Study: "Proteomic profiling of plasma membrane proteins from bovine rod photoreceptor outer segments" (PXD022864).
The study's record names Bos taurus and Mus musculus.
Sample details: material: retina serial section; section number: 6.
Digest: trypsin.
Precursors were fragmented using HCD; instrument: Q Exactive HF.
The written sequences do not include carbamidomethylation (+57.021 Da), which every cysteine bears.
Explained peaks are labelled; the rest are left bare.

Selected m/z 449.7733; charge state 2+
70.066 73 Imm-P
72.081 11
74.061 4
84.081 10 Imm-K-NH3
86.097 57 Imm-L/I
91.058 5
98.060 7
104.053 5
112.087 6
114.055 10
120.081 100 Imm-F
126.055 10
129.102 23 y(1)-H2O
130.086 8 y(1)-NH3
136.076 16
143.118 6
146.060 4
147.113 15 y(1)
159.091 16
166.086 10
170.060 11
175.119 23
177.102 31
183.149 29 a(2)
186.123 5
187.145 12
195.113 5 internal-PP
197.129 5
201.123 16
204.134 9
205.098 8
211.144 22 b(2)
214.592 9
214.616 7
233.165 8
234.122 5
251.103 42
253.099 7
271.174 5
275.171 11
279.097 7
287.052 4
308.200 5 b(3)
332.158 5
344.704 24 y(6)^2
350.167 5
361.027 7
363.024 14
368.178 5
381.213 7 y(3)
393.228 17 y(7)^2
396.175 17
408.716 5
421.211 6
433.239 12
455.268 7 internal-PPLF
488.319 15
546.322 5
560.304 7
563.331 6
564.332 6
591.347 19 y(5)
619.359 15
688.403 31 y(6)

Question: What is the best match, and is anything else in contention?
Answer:
1) LPPPLFSK, probability 0.95

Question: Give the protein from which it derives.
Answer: Phosphatidylinositol glycan anchor biosynthesis class G (PIGG, A0AAF6DLK5, Bos taurus), residues 58 to 65; the same sequence is also encoded elsewhere (other genes: 1).

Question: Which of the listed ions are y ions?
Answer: y1, y3, y5, y6 and y7.

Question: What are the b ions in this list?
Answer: b2 and b3.